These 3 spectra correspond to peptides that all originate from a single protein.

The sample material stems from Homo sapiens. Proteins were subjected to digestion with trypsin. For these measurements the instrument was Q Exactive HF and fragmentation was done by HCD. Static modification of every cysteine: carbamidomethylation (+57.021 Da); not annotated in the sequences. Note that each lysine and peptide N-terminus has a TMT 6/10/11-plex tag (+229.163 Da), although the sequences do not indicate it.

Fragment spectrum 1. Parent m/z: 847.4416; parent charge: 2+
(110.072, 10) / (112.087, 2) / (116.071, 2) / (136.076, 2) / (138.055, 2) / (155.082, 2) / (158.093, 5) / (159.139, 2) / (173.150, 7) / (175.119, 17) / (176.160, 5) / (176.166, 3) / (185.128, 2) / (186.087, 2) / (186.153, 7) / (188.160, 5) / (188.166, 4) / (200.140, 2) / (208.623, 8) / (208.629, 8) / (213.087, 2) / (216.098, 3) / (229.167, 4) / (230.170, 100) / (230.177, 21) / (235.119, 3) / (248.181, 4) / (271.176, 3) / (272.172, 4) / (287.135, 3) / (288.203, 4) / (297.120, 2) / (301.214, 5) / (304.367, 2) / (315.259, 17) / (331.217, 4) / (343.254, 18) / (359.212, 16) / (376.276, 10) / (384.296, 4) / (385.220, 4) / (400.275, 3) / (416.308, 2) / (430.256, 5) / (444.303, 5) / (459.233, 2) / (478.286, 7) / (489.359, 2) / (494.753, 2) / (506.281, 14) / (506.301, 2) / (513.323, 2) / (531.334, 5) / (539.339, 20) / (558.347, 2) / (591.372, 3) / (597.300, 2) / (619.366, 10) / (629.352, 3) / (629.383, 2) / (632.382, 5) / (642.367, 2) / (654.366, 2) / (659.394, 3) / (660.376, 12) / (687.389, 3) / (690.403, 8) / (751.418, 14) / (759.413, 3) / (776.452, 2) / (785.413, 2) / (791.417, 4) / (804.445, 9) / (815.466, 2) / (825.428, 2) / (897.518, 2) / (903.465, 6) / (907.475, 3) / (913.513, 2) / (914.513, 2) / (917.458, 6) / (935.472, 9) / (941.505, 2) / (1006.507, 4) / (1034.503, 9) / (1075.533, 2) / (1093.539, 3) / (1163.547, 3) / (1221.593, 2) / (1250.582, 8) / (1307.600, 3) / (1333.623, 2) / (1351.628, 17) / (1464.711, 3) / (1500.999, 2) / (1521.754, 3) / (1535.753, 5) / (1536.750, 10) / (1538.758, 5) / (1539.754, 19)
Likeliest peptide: ITSEMGSASQANIR (prob. 99%)
Ion assignments: R-17 immonium (112.09), y1-17 (158.09), y1 (175.12), int(GSA) (216.10), cleaved tag (230.17), y2-17 (271.18), int(ASQ) (287.14), y2 (288.20), a1 (315.26), b1 (343.25), y3-17 (385.22), a2 (416.31), b2 (444.30), b3-18 (513.32), b3 (531.33), a4 (632.38), b4-18 (642.37), b4 (660.38), y7 (759.41), b5 (791.42), y9 (903.47), a7 (907.48), b7-18 (917.46), b7 (935.47), b8 (1006.51), y10 (1034.50), b9-18 (1075.53), b9 (1093.54), y11 (1163.55), b10 (1221.59), y12 (1250.58), y13-18 (1333.62), y13 (1351.63)

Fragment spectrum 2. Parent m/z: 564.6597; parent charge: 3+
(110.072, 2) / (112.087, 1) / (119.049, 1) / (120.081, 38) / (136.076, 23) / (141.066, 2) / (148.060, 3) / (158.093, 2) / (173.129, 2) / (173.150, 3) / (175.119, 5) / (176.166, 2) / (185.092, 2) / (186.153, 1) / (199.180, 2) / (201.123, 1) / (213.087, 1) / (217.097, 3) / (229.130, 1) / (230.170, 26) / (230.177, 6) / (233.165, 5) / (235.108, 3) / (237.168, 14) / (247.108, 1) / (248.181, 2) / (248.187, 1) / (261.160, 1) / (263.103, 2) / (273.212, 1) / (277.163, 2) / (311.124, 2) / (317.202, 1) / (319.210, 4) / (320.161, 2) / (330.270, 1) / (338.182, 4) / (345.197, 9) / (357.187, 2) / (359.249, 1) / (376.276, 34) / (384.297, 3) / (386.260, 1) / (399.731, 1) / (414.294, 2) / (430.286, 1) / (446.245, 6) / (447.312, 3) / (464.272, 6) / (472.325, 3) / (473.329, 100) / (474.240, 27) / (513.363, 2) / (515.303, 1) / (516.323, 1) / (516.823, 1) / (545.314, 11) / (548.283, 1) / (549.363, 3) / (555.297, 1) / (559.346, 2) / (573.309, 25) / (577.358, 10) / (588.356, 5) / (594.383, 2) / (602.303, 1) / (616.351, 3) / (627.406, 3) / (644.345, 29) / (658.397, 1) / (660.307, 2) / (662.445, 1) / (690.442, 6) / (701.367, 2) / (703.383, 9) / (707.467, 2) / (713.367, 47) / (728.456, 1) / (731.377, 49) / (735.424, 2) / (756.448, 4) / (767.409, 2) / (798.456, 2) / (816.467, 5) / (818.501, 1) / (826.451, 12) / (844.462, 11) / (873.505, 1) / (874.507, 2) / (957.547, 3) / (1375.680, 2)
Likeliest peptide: DEVASLLFDPK (prob. 99%)
Ion assignments: F immonium (120.08), int(SL-28) (173.13), int(DP-28) (185.09), int(SL) (201.12), int(DP) (213.09), cleaved tag (230.17), int(LF-28) (233.17), int(FD-28) (235.11), y2^2 (237.17), int(LF) (261.16), int(FD) (263.10), a1 (317.20), b1 (345.20), y1-17 (359.25), y1 (376.28), a2 (446.25), y2 (473.33), b2 (474.24), a3 (545.31), b3-18 (555.30), b3 (573.31), y3 (588.36), a4 (616.35), b4 (644.35), a5 (703.38), b5-18 (713.37), b5 (731.38), y4 (735.42), a6 (816.47), b6-18 (826.45), b6 (844.46), b7 (957.55)

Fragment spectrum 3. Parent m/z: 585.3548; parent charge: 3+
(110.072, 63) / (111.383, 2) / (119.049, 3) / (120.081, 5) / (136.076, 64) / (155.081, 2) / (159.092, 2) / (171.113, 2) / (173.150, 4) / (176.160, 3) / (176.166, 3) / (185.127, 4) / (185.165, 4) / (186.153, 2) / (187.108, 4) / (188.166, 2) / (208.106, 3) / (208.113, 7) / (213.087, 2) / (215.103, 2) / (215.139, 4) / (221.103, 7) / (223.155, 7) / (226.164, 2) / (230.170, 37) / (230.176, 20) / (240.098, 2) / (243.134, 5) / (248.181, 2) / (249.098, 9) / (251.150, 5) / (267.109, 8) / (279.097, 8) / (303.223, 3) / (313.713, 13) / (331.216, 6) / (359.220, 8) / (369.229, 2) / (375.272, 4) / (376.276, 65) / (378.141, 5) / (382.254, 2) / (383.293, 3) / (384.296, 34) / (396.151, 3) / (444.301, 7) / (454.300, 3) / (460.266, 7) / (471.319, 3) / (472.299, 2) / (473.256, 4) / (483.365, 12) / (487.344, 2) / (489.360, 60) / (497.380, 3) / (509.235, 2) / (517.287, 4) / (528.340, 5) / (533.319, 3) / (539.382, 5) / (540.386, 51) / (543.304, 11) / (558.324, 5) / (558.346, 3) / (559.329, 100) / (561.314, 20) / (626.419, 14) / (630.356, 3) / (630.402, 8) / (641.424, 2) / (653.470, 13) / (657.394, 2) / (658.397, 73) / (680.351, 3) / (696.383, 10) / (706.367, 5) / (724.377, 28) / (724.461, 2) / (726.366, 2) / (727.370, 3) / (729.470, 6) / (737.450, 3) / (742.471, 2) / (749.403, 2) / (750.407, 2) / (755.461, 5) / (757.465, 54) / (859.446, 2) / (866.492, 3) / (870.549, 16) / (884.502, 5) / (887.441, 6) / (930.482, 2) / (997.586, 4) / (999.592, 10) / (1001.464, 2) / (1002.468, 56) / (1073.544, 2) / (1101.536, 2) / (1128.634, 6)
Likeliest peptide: TLDVVLEEHLK (prob. 99%)
Ion assignments: H immonium (110.07), int(DV-28) (187.11), int(DV) (215.10), int(LE-28) (215.14), int(HL-28) (223.16), cleaved tag (230.17), int(LE) (243.13), int(EH-18) (249.10), int(HL) (251.15), int(EH) (267.11), a1 (303.22), y3^2 (313.71), b1 (331.22), y4-18^2 (369.23), y1 (376.28), int(EEH-18) (378.14), int(EEH) (396.15), b2 (444.30), y2 (489.36), int(LEEH) (509.24), b3 (559.33), y3 (626.42), a4 (630.40), b4 (658.40), a5 (729.47), y4-18 (737.45), y4 (755.46), b5 (757.47), y5-18 (866.49), b6 (870.55), y5 (884.50), y6 (997.59), b7 (999.59), b8 (1128.63)

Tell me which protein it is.
HEAT repeat-containing protein 1 (HEATR1, Q9H583).